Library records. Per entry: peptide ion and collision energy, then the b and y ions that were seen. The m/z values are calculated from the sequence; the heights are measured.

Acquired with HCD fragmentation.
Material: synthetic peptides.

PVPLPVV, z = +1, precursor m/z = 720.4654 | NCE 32
197.128|52 = b(2)
217.155|2 = y(2)
294.181|25 = b(3)
314.207|100 = y(3)
407.265|32 = b(4)
427.292|5 = y(4)
504.318|2 = b(5)
524.344|40 = y(5)
603.386|2 = b(6)
623.413|2 = y(6)

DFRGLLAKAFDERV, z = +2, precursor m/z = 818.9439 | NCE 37
263.103|4 = b(2)
274.187|17 = y(2)
403.230|100 = y(3)
419.204|10 = b(3)
486.785|3 = b(9)++
560.319|4 = b(10)++
665.325|3 = y(5)
687.896|5 = y(12)++
702.393|6 = b(6)
736.362|8 = y(6)
760.404|5 = b(13)++
761.430|88 = y(13)++
773.430|7 = b(7)
864.457|6 = y(7)
901.525|5 = b(8)
935.495|12 = y(8)
972.562|4 = b(9)
1048.579|9 = y(9)
1119.631|27 = b(10)
1218.684|13 = y(11)
1234.658|44 = b(11)

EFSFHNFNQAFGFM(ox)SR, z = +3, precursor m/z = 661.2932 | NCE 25
175.119|2 = y(1)
205.097|2 = y(3)++
262.151|3 = y(2)
277.118|6 = b(2)
278.631|3 = y(4)++
307.142|4 = y(5)++
380.676|29 = y(6)++
409.186|8 = y(3)
416.195|3 = y(7)++
480.224|2 = y(8)++
512.220|9 = b(8)++
556.255|16 = y(4)
576.249|29 = b(9)++
611.767|20 = b(10)++
613.276|100 = y(5)
648.278|2 = b(5)
685.302|2 = b(11)++
736.330|3 = y(12)++
760.345|100 = y(6)
809.865|1 = y(13)++
831.382|32 = y(7)
853.381|11 = y(14)++
909.389|4 = b(7)
959.440|4 = y(8)
1023.432|8 = b(8)
1151.490|3 = b(9)
1222.528|8 = b(10)

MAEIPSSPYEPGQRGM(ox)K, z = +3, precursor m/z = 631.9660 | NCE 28
147.113|5 = y(1)
203.085|25 = b(2)
332.127|56 = b(3)
395.205|2 = y(7)++
445.212|6 = b(4)
589.785|14 = y(10)++
633.301|10 = y(11)++
676.817|8 = y(12)++
716.328|6 = b(7)
725.343|100 = y(13)++
781.885|10 = y(14)++
789.404|22 = y(7)
846.406|5 = y(15)++
881.925|5 = y(16)++
918.446|4 = y(8)
1081.510|1 = y(9)
1178.562|7 = y(10)
1352.626|1 = y(12)

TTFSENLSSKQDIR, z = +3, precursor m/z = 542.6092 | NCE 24
203.103|21 = b(2)
288.203|18 = y(2)
530.791|3 = y(9)++
531.289|2 = y(4)
595.312|4 = y(10)++
638.828|29 = y(11)++
712.362|100 = y(12)++
762.886|8 = y(13)++
833.448|2 = y(7)

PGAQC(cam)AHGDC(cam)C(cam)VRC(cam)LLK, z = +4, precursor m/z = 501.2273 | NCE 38
147.113|100 = y(1)
155.081|45 = b(2)
187.144|2 = y(3)++
226.119|28 = b(3)
260.197|21 = y(2)
354.177|26 = b(4)
361.656|10 = b(7)++
373.281|4 = y(3)
390.166|4 = b(8)++
447.680|13 = b(9)++
473.221|10 = y(11)+++
490.533|21 = b(13)+++
514.208|13 = b(5)
527.695|6 = b(10)++
533.312|6 = y(4)
543.876|29 = b(14)+++
554.775|11 = y(8)++
581.571|4 = b(15)+++
585.245|11 = b(6)
607.710|4 = b(11)++
616.609|3 = y(15)+++
635.616|3 = y(16)+++
640.799|31 = y(10)++
689.413|11 = y(5)
709.328|45 = y(11)++
722.304|10 = b(7)
735.295|13 = b(13)++
744.847|12 = y(12)++
815.310|14 = b(14)++
824.862|18 = y(13)++
871.853|3 = b(15)++
888.892|7 = y(14)++
948.512|5 = y(7)
1108.542|12 = y(8)
1223.569|5 = y(9)
1280.591|23 = y(10)
1417.650|3 = y(11)

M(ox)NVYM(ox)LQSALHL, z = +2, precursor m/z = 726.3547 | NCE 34
132.102|1 = y(1)
262.086|100 = b(2)
269.161|82 = y(2)
361.154|84 = b(3)
382.245|17 = y(3)
453.282|12 = y(4)
524.217|8 = b(4)
540.314|26 = y(5)
546.281|2 = y(9)++
668.373|14 = y(6)
671.253|4 = b(5)
781.457|25 = y(7)
784.337|2 = b(6)
928.492|16 = y(8)
1091.555|28 = y(9)
1190.624|6 = y(10)
1304.667|1 = y(11)

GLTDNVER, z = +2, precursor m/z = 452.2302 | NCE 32
171.113|18 = b(2)
175.119|18 = y(1)
272.160|3 = b(3)
304.162|13 = y(2)
367.177|2 = y(6)++
403.230|13 = y(3)
517.273|53 = y(4)
632.300|48 = y(5)
733.348|100 = y(6)

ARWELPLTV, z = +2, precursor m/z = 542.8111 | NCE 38
118.086|17 = y(1)
219.134|49 = y(2)
228.146|7 = b(2)
272.137|2 = b(4)++
328.679|3 = b(5)++
377.206|10 = b(6)++
414.225|3 = b(3)
429.271|3 = y(4)
543.267|69 = b(4)
656.352|100 = b(5)
753.404|10 = b(6)
866.488|42 = b(7)
967.536|4 = b(8)

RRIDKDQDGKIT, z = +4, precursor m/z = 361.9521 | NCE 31
120.066|26 = y(1)
157.108|5 = b(2)++
233.150|5 = y(2)
262.152|9 = b(6)+++
271.164|100 = b(4)++
313.210|2 = b(2)
335.211|11 = b(5)++
392.725|58 = b(6)++
404.886|8 = b(10)+++
418.266|6 = y(4)
426.294|3 = b(3)
456.754|8 = b(7)++
514.268|19 = b(8)++
541.320|16 = b(4)
542.778|29 = b(9)++
606.826|8 = b(10)++

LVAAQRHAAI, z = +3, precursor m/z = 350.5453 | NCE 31
132.102|56 = y(1)
203.139|42 = y(2)
213.160|31 = b(2)
348.201|10 = y(6)++
383.720|42 = y(7)++
388.730|18 = b(7)++
411.235|11 = y(4)
419.238|100 = y(8)++
468.772|31 = y(9)++
567.336|21 = y(5)
695.395|48 = y(6)
766.432|75 = y(7)
837.469|45 = y(8)

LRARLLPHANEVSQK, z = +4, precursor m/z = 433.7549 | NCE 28
147.113|26 = y(1)
249.169|5 = b(4)++
275.171|4 = y(2)
305.711|1 = b(5)++
319.875|56 = b(8)+++
343.554|18 = b(9)+++
352.682|2 = y(6)++
362.203|33 = y(3)
362.253|13 = b(6)++
381.568|44 = b(10)+++
388.201|6 = y(7)++
410.779|46 = b(7)++
424.583|100 = b(11)+++
457.605|14 = b(12)+++
461.272|18 = y(4)
479.309|97 = b(8)++
486.616|14 = b(13)+++
488.276|2 = y(13)+++
505.257|3 = y(9)++
514.827|12 = b(9)++
529.302|3 = b(14)+++
540.309|4 = y(14)+++
571.849|11 = b(10)++
590.314|13 = y(5)
636.370|37 = b(11)++
685.904|11 = b(12)++
704.357|14 = y(6)
729.420|10 = b(13)++
775.394|6 = y(7)

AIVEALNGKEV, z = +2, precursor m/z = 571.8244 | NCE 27
118.086|31 = y(1)
185.128|88 = b(2)
284.197|35 = b(3)
413.239|15 = b(4)
432.245|27 = y(4)
479.764|15 = y(9)++
484.277|27 = b(5)
546.288|50 = y(5)
597.361|12 = b(6)
659.372|42 = y(6)
730.409|88 = y(7)
859.452|85 = y(8)
958.520|100 = y(9)
1025.563|31 = b(10)

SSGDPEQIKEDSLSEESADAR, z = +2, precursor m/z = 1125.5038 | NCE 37
175.071|6 = b(2)
175.119|18 = y(1)
232.093|2 = b(3)
246.156|100 = y(2)
347.120|12 = b(4)
361.183|4 = y(3)
432.220|5 = y(4)
444.173|3 = b(5)
519.252|14 = y(5)
573.215|10 = b(6)
648.295|12 = y(6)
701.274|13 = b(7)
718.829|4 = y(13)++
777.337|5 = y(7)
814.358|7 = b(8)
839.400|4 = y(15)++
864.369|19 = y(8)
866.381|2 = b(16)++
952.448|10 = y(17)++
977.453|8 = y(9)
1064.485|32 = y(10)
1179.512|23 = y(11)
1186.522|2 = b(11)
1308.555|28 = y(12)
1436.650|38 = y(13)
1549.734|14 = y(14)